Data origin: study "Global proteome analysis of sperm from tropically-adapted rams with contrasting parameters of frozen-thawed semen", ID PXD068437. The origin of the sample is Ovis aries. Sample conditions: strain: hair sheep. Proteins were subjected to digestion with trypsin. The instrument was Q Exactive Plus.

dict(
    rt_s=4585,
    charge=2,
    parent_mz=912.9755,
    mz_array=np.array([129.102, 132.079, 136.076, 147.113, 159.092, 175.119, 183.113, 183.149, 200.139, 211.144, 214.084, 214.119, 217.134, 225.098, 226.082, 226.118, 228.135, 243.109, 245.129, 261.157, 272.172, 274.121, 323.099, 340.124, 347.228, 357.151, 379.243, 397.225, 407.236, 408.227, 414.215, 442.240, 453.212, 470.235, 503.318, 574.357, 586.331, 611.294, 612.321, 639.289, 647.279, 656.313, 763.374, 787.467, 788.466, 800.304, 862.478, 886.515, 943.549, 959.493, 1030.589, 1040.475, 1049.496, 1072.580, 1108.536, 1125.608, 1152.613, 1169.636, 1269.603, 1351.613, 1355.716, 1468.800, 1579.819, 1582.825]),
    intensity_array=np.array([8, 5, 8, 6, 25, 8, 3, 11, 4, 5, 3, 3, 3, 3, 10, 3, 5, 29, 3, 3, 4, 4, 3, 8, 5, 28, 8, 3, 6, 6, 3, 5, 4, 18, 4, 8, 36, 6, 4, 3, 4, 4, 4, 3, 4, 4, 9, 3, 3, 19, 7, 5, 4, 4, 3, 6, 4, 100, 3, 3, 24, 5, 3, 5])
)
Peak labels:
ion	m/z
y(1) +R	175.119
y(2) +P	272.172
y(7)	763.374
y(9) +PV	959.493
y(10) +L	1072.580
y(11) +P	1169.636
y(12) +W	1355.716
y(13) +L	1468.800
y(14) +N	1582.825
b(2) +NQ	243.109
b(3) +N	357.151
b(4) +L	470.235
b(5) +W	656.313
y(11)-NH3	1152.613
b(2)-H2O	225.098
b(2)-NH3	226.082
b(3)-NH3	340.124
b(4)-NH3	453.212
b(5)-NH3	639.289
a(4)	442.240
internal-PL-CO	183.149
internal-NL-CO	200.139
internal-PL	211.144
internal-NL	228.135
internal-LWP	397.225
internal-NLW	414.215
imm(W)	159.092
Proposed sequence: NQNLWPLPVSAMTTPR 0.99
Error: +0.7 ppm
Bonds covered: 9 of 15
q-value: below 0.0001
Neutral mass: 1823.936 Da
Order not shown by the fragments: N1-Q2, P8-V9, S10-T14